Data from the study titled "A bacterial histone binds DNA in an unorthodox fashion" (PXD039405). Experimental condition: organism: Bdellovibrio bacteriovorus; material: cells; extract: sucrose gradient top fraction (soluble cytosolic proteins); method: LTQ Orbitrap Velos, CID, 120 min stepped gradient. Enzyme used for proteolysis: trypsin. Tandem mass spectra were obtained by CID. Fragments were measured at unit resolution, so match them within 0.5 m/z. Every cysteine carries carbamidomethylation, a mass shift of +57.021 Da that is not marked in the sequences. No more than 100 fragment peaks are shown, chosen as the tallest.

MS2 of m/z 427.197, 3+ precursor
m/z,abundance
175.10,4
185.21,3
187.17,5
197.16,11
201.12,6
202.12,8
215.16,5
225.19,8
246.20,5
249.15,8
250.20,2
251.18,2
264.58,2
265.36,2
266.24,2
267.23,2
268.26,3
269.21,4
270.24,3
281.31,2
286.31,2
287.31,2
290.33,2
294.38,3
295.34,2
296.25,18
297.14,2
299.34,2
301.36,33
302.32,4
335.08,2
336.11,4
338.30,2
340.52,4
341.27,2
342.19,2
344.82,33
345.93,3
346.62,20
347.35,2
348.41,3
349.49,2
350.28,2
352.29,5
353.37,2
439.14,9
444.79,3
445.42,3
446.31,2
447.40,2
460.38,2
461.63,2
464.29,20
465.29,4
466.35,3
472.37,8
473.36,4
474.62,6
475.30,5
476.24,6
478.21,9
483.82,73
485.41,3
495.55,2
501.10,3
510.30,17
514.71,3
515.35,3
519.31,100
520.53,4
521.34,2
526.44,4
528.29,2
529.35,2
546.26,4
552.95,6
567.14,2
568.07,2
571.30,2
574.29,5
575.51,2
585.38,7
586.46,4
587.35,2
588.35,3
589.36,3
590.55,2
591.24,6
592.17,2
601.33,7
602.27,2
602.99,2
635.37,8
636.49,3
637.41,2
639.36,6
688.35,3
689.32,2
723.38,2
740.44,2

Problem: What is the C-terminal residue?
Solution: Arginine, symbol R.

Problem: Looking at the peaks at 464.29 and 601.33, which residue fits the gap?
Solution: The peaks are 137.04 apart, matching histidine (H) with residue mass 137.06.

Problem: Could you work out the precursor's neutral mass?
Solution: Applying (m/z − 1.00728) × 3 yields 1278.569 Da.

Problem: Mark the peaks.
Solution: {"y1": 175.10, "b2-H2O": 225.19, "b3-H2O": 296.25, "y5++": 301.36, "y6++": 344.82, "y9+++": 346.62, "y4": 464.29, "y4 13C": 465.29, "y8++": 483.82, "y9-H2O++": 510.30, "y9++": 519.31, "y5": 601.33, "y5 13C": 602.27, "y6": 688.35}

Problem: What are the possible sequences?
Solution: EIADYSHGMTR 99%

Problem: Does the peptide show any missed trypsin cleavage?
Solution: No missed cleavages.